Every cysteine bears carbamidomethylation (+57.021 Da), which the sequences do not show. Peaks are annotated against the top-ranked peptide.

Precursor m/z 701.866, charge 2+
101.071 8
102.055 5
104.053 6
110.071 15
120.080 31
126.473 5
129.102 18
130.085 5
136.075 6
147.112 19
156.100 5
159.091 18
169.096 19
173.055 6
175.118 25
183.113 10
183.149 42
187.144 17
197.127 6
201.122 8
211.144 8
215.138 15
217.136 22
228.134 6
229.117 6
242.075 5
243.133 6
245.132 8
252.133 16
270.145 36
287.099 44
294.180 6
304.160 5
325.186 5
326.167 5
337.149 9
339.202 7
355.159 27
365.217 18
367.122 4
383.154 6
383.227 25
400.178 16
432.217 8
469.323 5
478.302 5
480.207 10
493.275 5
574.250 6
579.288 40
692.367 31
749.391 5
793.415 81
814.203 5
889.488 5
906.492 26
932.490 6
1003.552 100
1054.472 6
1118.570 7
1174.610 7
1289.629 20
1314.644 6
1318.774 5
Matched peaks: 175.118 (y1), 304.160 (y2), 432.217 (y3), 579.288 (y4), 692.367 (y5), 793.415 (y6), 906.492 (y7), 1003.552 (y8), 1174.610 (y10), 1289.629 (y11), 229.117 (b2), 400.178 (b4), 493.275 (y8-H2O²⁺), 383.154 (b4-NH3), 480.207 (b5-NH3), 201.122 (a2), 173.055 (int. N[Deamidated]G), 183.149 (int. PI-CO), 187.144 (int. IT-CO), 197.127 (int. IT-H2O), 211.144 (int. PI), 215.138 (int. IT), 287.099 (int. N[Deamidated]GN), 325.186 (int. NPI), 101.071 (immonium Q), 102.055 (immonium E), 120.080 (immonium F)
Plausible peptides:
  IN[Deamidated]GNPITIFQER, probability 0.99
Mods: deamidation on N2 | Formula: C62H99N17O20 | Matched intensity: 60% | Protein: Glyceraldehyde-3-phosphate dehydrogenase (GAPDH, P04406) | Protein positions: 69-80 | Species: Homo sapiens | Measured neutral mass: 1401.717 Da | Residues the ladder does not order: G3-N4

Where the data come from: The specimen is from Homo sapiens. Dissociation method: HCD.